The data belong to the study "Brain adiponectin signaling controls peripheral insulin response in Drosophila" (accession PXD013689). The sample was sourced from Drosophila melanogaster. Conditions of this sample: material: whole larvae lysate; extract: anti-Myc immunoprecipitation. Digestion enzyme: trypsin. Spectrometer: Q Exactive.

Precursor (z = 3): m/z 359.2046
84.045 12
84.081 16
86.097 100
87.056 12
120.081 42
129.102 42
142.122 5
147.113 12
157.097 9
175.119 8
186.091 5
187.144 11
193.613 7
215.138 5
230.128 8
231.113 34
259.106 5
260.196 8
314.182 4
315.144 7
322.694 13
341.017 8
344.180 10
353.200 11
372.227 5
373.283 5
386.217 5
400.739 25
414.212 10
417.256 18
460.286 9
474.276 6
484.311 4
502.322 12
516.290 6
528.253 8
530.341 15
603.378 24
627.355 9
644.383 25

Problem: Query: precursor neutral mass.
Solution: From (m/z − 1.00728) × 3 we get 1074.592 Da.

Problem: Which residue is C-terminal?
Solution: It is lysine (K).

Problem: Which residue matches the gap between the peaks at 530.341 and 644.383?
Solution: That is a gap of 114.042, so it matches asparagine (N) (residue mass 114.043).

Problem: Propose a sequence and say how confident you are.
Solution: QFGVNLNRK (99%)

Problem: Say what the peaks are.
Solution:
ion	m/z
y1	147.113
y3	417.256
y4	530.341
y5	644.383
y5++	322.694
y6++	372.227
y7++	400.739
y8++	474.276
y1-H2O	129.102
y5-NH3	627.355
y5-NH3++	314.182
b2-NH3	259.106
b3-H2O	315.144
b4-H2O	414.212
b5-H2O	528.253
prec-H2O+++	353.200
internal GV	157.097
Imm-Q-NH3	84.045
Imm-K-NH3	84.081
Imm-L/I	86.097
Imm-N	87.056
Imm-F	120.081